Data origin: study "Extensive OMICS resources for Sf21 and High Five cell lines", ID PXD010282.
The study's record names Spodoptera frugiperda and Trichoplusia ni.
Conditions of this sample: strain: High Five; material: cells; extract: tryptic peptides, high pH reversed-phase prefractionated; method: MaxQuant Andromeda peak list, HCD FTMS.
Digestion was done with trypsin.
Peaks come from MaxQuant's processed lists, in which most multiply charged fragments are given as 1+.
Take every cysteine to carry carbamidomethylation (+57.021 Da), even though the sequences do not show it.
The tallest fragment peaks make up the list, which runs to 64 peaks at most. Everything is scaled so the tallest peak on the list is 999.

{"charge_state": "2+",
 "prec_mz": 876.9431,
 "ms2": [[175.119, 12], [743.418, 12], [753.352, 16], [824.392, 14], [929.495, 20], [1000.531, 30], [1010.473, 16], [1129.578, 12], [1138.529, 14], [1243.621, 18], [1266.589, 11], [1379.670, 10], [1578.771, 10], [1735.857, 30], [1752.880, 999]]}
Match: [-17.0265]-QREINEAWQQLQAR (high)
Chemical formula: C75H117N25O24
Calculated monoisotopic mass: 1751.8703 Da
Precursor error: +0.8 ppm
Bond coverage: 9 of 13
Measured neutral mass: 1751.872 Da
Residues the ladder does not order: Q1-I4, Q12-A13
Assigned peaks: 175.119 is y1, 743.418 is y6, 929.495 is y7, 1000.531 is y8, 1129.578 is y9, 1243.621 is y10, 753.352 is b6, 824.392 is b7, 1010.473 is b8, 1138.529 is b9, 1266.589 is b10, 1379.670 is b11, 1578.771 is b13, 1752.880 is precursor